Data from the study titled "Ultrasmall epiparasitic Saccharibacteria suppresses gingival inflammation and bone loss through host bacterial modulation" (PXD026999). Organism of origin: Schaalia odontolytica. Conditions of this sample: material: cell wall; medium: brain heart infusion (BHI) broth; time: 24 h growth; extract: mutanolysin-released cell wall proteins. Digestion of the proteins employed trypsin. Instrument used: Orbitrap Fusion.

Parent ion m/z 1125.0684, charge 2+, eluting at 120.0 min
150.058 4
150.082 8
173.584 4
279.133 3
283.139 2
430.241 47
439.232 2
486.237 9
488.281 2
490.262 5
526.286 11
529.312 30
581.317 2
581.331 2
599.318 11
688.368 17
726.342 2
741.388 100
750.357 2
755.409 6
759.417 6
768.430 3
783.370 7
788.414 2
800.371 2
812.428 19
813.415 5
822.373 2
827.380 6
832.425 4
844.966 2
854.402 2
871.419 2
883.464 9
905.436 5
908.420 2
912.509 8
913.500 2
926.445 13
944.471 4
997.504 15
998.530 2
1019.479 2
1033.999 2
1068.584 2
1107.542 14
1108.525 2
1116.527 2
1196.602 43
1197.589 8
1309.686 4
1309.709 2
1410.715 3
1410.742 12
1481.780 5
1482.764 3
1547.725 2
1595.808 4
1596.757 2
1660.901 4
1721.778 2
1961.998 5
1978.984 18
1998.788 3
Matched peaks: 430.241: y4, 529.312: y5 +V, 741.388: y7 +PD, 812.428: y8 +A, 883.464: y9 +A, 997.504: y10 +N, 1196.602: y12 +AQ, 1309.686: y13 +I, 1410.742: y14 +T, 1481.780: y15 +A, 1595.808: y16 +N, 1978.984: y20, 439.232: b5, 1108.525: y11-NH3, 1961.998: y20-NH3, 750.357: b8-H2O, 822.373: b9-NH3, 1107.542: b12-NH3, 283.139: int. NPA
Match: VGNPANTNATIAQNAAPDVPASR
Chance of being right: 99%
Other contenders: none in contention
Mods: none
Molecular formula: C93H153N31O34
Calculated mass: 2248.1196 Da
Matched intensity: 63%
Bond coverage: 13 of 22
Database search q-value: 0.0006
Order taken from the database: V1-N3, P4-A5, N6-T7, A12-Q13, P17-D18, P20-R23